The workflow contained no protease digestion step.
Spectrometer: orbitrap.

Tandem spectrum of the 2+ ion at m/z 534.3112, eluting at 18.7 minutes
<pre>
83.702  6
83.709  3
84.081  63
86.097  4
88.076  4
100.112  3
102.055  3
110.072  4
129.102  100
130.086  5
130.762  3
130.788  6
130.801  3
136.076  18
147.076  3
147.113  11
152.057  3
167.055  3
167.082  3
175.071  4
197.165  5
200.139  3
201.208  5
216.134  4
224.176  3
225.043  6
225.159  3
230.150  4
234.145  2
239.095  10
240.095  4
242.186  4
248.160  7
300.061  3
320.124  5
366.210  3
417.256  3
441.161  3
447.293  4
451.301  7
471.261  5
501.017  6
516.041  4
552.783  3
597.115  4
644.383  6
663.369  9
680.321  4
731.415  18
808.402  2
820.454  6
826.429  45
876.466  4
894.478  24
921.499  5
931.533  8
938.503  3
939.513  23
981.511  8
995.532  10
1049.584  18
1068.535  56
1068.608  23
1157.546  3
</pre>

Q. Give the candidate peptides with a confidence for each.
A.
1) KLYSEAKTK (99%)

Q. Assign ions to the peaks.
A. 147.113 -> y1, 248.160 -> y2, 447.293 -> y4, 663.369 -> y6, 826.429 -> y7, 939.513 -> y8, 242.186 -> b2, 820.454 -> b7, 921.499 -> b8, 129.102 -> y1-H2O, 130.086 -> y1-NH3, 230.150 -> y2-H2O, 224.176 -> b2-H2O, 225.159 -> b2-NH3, 84.081 -> immonium K-NH3, 86.097 -> immonium L/I, 102.055 -> immonium E, 136.076 -> immonium Y
Probably co-isolated: SSYSQVRNK, 2+, precursor 534.78. Ions: 175.071 -> b2, 417.256 -> y3, 644.383 -> y5, 731.415 -> y6, 894.478 -> y7, 981.511 -> y8